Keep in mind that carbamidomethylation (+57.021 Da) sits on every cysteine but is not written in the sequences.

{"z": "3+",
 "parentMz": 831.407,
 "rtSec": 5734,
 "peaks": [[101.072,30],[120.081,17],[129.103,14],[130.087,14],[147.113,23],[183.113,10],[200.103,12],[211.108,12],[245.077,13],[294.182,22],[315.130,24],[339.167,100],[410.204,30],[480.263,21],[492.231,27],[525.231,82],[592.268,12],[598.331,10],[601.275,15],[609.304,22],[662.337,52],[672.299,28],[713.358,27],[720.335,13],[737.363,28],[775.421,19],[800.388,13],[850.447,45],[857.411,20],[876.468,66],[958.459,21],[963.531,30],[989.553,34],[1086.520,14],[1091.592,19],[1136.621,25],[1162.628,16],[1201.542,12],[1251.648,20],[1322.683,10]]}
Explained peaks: y1 (147.11), y2 (294.18), y3 (480.26), y4 (609.30), y5 (737.36), y6 (850.45), y7 (963.53), y8 (1091.59), y9 (1162.63), b6 (598.33), b7 (713.36), b8 (800.39), b9 (857.41), b10 (958.46), b11 (1086.52), b12 (1201.54), b12²⁺ (601.28), y1-H2O (129.10), y1-NH3 (130.09), y5-NH3 (720.34), int(AQ) (200.10), int(DE) (245.08), immonium Q (101.07), immonium F (120.08)
Proposed sequence: ALRGEADSGTQDEAQLLQEWFK
Conf.: 0.99
Alternative assignments: none in contention
Elemental formula: C108H166N30O38; Calculated mass: 2491.1979 Da; Backbone bonds with an ion: 16 of 21; From protein: [F-actin]-monooxygenase MICAL2 (MICAL2, O94851); Protein positions: 1833-1854; Species: Homo sapiens; Order not fixed by the main ion series: A1-A6

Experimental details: In terms of species, the sample is from Homo sapiens. Conditions of this sample: material: bladder tissue; method: LC-MS/MS, Q Exactive HF. Peptides were produced with trypsin as the protease. Frag. method: HCD.